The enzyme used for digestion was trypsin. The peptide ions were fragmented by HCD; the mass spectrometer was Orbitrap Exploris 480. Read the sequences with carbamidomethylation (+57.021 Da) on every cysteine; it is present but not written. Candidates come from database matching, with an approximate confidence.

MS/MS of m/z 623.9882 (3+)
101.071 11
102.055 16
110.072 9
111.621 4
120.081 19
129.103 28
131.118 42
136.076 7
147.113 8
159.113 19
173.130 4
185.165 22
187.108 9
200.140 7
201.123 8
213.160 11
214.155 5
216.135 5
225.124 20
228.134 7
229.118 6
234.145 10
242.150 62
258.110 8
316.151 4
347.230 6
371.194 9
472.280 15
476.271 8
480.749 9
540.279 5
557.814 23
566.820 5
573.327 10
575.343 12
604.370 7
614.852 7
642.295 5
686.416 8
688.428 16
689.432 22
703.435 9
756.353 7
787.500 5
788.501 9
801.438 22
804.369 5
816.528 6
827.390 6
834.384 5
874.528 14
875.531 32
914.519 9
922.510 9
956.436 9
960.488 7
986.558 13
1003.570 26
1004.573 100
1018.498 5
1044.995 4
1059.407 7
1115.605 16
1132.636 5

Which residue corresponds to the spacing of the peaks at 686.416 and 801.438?
Difference 115.022, in line with aspartate (D) (residue mass 115.027).

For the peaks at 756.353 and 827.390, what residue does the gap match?
Here the gap is 71.037, a match for alanine (A) with its residue mass of 71.037.

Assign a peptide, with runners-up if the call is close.
VTDPTGAGGAEIDITPVEK (high, 99%)

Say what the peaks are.
y1-H2O 129.103
y10²⁺ 557.814
y7 801.438
immonium E 102.055
y4 472.280
y5 573.327
y8 914.519
b11 956.436
b2 201.123
y6 686.416
y1 147.113
b9 756.353
b10 827.390
b3 316.151
a2 173.130
Likely co-fragmented peptide: LQESVIVEISK (2+, m/z 622.86): y2 234.145, b2 242.150, y3 347.230, b3 371.194, y4 476.271, y5 575.343, y6 688.428, y7 787.500, y8 874.528, y9 1003.570